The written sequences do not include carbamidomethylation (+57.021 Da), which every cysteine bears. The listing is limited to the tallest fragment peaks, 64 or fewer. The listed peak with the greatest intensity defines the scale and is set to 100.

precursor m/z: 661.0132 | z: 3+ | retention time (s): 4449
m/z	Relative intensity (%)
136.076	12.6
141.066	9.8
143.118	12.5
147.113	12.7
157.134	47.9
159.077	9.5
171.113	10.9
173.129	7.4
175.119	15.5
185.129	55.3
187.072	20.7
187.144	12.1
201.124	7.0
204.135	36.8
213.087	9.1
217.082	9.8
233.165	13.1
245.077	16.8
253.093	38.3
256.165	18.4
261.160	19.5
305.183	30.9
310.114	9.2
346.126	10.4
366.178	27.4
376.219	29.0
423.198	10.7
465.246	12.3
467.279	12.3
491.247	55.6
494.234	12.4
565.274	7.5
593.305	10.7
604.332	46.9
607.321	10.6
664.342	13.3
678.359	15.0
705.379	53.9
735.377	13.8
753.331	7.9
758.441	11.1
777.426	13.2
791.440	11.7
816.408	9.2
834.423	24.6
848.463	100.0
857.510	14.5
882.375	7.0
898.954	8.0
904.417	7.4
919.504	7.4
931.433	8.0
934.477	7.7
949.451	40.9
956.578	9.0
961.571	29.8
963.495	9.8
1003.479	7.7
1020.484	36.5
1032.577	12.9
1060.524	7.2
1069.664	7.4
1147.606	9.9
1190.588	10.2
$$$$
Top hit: IAALGHDLGIADETIDATGK
Reliability: 99%
Next best: none found
Share of listed intensity explained: 73%; Neutral mass: 1980.018 Da; Order not fixed by the main ion series: L4-D7
Peak identities:
- 147.113: y1
- 204.135: y2
- 305.183: y3
- 376.219: y4
- 491.247: y5
- 604.332: y6
- 705.379: y7
- 834.423: y8
- 949.451: y9
- 1020.484: y10
- 1190.588: y12
- 898.954: y18²⁺
- 934.477: y19²⁺
- 185.129: b2
- 256.165: b3
- 678.359: b7
- 791.440: b8
- 848.463: b9
- 1032.577: b11
- 1147.606: b12
- 816.408: y8-H2O
- 931.433: y9-H2O
- 157.134: a2
- 141.066: int(TG-H2O)
- 143.118: int(LG-CO)
- 159.077: int(TG)
- 171.113: int(LG)
- 187.072: int(AD)
- 217.082: int(DE-CO)
- 245.077: int(DE)
- 253.093: int(HD)
- 310.114: int(GHD)
- 346.126: int(DET)
- 366.178: int(HDL)
- 423.198: int(LGHD)

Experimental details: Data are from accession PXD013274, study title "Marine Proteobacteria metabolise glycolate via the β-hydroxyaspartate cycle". The sample derives from Paracoccus denitrificans PD1222. Recorded for this sample: strain: PD1222; material: cells; time: mid-exponential phase; extract: SDS lysate, tryptic peptides (SP3). Digest: trypsin. Instrument: Q Exactive.